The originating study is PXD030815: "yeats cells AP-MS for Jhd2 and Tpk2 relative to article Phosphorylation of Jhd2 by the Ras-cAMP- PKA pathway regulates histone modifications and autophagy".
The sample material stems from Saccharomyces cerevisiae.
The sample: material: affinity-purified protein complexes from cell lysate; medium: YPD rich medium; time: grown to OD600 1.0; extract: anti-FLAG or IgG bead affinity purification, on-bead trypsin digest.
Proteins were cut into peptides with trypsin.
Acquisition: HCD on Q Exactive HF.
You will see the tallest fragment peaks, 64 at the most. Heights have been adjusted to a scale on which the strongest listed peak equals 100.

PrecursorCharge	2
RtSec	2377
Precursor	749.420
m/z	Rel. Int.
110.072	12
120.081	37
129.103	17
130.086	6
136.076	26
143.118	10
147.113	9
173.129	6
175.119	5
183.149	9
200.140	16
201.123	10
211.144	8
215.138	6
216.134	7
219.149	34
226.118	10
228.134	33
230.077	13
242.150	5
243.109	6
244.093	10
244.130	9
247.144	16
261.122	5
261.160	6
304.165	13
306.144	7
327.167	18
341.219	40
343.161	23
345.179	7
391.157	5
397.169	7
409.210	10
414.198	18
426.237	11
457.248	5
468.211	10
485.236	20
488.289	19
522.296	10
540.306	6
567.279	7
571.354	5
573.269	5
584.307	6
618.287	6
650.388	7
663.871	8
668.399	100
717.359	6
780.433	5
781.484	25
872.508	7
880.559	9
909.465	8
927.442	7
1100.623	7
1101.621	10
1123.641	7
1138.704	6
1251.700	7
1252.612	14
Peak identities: 147.113: y1 +K, 571.354: y5, 668.399: y6 +P, 781.484: y7 +I, 880.559: y8 +V, 1123.641: y10 +DQ, 1251.700: y12 +GA, 247.144: b2 +VF, 304.165: b3 +G, 618.287: b6 +ADQ, 717.359: b7 +V, 129.103: y1-H2O, 130.086: y1-NH3, 650.388: y6-H2O, 219.149: a2, 244.093: internal GAD, 341.219: internal QVI, 343.161: internal DQV, 409.210: internal PPDV, 414.198: internal ADQV, 522.296: internal PPDVL, 120.081: imm. F
Match: VFGADQVIPPDVLK - 99%
Molecular formula: C70H112N16O20; Calculated mass: 1496.8239 Da; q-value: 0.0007; Species: Saccharomyces cerevisiae; Specificity: one end was not made by the enzyme; Order taken from the database: V1-F2, D5-Q6, P10-L13